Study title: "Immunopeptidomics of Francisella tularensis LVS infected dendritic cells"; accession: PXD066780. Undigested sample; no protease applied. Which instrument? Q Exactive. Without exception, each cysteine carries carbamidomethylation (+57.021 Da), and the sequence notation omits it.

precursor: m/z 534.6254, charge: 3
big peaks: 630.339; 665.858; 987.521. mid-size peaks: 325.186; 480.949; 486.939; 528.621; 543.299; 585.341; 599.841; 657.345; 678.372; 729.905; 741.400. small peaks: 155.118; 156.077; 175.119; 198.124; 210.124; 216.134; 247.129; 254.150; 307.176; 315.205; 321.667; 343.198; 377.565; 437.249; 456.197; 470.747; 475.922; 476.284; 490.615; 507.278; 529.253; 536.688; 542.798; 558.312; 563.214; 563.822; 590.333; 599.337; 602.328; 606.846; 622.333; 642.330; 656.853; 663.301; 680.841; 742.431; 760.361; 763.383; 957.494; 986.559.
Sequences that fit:
1) [Acetyl]-TKAGSKGGNLRDKLD (99%)
Mass error: +0.7 ppm | Share of listed intensity explained: 60% | Backbone bonds with an ion: 6 of 14 | Measured neutral mass: 1600.854 Da
Fragment ions:
  247.129 y2
  987.521 y9
  558.312 y10^2+
  630.339 y12^2+
  665.858 y13^2+
  729.905 y14^2+
  486.939 y14^3+
  343.198 b3
  678.372 b13^2+
  656.853 y13-H2O^2+
  657.345 y13-NH3^2+
  254.150 b2-H2O
  325.186 b3-H2O
  315.205 a3
  528.621 prec-H2O^3+
  198.124 SK-H2O internal
  216.134 SK internal